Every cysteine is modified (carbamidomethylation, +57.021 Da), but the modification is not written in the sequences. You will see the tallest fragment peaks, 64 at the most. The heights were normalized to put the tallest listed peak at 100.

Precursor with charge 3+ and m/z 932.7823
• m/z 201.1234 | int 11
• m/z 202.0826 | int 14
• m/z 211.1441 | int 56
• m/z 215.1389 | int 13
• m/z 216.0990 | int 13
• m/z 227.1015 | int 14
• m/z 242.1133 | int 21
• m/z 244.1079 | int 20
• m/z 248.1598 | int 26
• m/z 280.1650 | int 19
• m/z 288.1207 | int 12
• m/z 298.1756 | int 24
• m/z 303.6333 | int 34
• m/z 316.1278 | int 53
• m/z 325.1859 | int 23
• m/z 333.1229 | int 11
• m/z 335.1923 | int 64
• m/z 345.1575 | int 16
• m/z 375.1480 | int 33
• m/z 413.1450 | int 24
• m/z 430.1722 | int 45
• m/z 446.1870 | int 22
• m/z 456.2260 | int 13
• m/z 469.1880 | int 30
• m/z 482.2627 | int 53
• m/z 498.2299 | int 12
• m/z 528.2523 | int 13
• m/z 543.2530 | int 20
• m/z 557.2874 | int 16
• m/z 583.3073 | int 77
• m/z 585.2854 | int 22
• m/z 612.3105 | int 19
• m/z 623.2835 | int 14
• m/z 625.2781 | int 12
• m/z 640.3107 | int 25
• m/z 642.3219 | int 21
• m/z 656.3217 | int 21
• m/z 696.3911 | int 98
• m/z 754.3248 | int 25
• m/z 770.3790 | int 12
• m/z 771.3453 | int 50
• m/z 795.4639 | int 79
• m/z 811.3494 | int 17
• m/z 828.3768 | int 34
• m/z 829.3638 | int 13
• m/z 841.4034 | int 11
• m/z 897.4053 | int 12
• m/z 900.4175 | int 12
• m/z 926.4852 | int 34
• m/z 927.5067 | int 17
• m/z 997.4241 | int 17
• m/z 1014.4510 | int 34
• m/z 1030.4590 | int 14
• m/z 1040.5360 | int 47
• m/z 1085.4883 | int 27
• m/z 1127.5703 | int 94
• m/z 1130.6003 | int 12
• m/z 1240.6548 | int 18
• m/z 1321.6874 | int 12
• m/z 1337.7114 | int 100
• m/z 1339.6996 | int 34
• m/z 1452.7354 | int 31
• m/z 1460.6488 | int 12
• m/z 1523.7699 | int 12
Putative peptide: WENPLMGWASTADPLSNMVLTFSTK [99%]
Modifications: none | Formula: C126H190N30O38S2 | Monoisotopic mass: 2795.3299 Da | Cleavages seen: 20 of 24 | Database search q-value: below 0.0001 | Protein match: NADH dehydrogenase [ubiquinone] iron-sulfur protein 4, mitochondrial (NDUFS4, O43181) | Taxon: Homo sapiens
Explained peaks:
• m/z 201.1234 | int 11 | assignment internal-LS
• m/z 202.0826 | int 14 | assignment internal-SN
• m/z 211.1441 | int 56 | assignment internal-PL
• m/z 215.1389 | int 13 | assignment internal-LT
• m/z 216.0990 | int 13 | assignment n/a
• m/z 227.1015 | int 14 | assignment n/a
• m/z 242.1133 | int 21 | assignment n/a
• m/z 244.1079 | int 20 | assignment internal-GW
• m/z 248.1598 | int 26 | assignment y2
• m/z 280.1650 | int 19 | assignment internal-PLS-H2O
• m/z 288.1207 | int 12 | assignment internal-TAD
• m/z 298.1756 | int 24 | assignment internal-PLS
• m/z 303.6333 | int 34 | assignment n/a
• m/z 316.1278 | int 53 | assignment b2
• m/z 325.1859 | int 23 | assignment internal-NPL
• m/z 333.1229 | int 11 | assignment internal-SNM
• m/z 335.1923 | int 64 | assignment y3
• m/z 345.1575 | int 16 | assignment internal-WAS
• m/z 375.1480 | int 33 | assignment internal-MGW
• m/z 413.1450 | int 24 | assignment b3-NH3
• m/z 430.1722 | int 45 | assignment b3
• m/z 446.1870 | int 22 | assignment internal-MGWA
• m/z 456.2260 | int 13 | assignment internal-NPLM
• m/z 469.1880 | int 30 | assignment n/a
• m/z 482.2627 | int 53 | assignment y4
• m/z 498.2299 | int 12 | assignment n/a
• m/z 528.2523 | int 13 | assignment n/a
• m/z 543.2530 | int 20 | assignment n/a
• m/z 557.2874 | int 16 | assignment n/a
• m/z 583.3073 | int 77 | assignment y5
• m/z 585.2854 | int 22 | assignment internal-PLMGW
• m/z 612.3105 | int 19 | assignment y11-NH3²⁺
• m/z 623.2835 | int 14 | assignment b5-NH3
• m/z 625.2781 | int 12 | assignment n/a
• m/z 640.3107 | int 25 | assignment b5
• m/z 642.3219 | int 21 | assignment internal-PLSNMV
• m/z 656.3217 | int 21 | assignment internal-PLMGWA
• m/z 696.3911 | int 98 | assignment y6
• m/z 754.3248 | int 25 | assignment b6-NH3
• m/z 770.3790 | int 12 | assignment n/a
• m/z 771.3453 | int 50 | assignment b6
• m/z 795.4639 | int 79 | assignment y7
• m/z 811.3494 | int 17 | assignment b7-NH3
• m/z 828.3768 | int 34 | assignment b7
• m/z 829.3638 | int 13 | assignment n/a
• m/z 841.4034 | int 11 | assignment n/a
• m/z 897.4053 | int 12 | assignment n/a
• m/z 900.4175 | int 12 | assignment n/a
• m/z 926.4852 | int 34 | assignment y8
• m/z 927.5067 | int 17 | assignment n/a
• m/z 997.4241 | int 17 | assignment b8-NH3
• m/z 1014.4510 | int 34 | assignment b8
• m/z 1030.4590 | int 14 | assignment n/a
• m/z 1040.5360 | int 47 | assignment y9
• m/z 1085.4883 | int 27 | assignment b9
• m/z 1127.5703 | int 94 | assignment y10
• m/z 1130.6003 | int 12 | assignment n/a
• m/z 1240.6548 | int 18 | assignment y11
• m/z 1321.6874 | int 12 | assignment n/a
• m/z 1337.7114 | int 100 | assignment y12
• m/z 1339.6996 | int 34 | assignment n/a
• m/z 1452.7354 | int 31 | assignment y13
• m/z 1460.6488 | int 12 | assignment n/a
• m/z 1523.7699 | int 12 | assignment y14

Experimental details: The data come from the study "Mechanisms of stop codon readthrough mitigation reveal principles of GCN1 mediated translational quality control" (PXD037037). Species in the dataset: Caenorhabditis elegans and Homo sapiens. Protease used: trypsin. Setup: Q Exactive HF, HCD.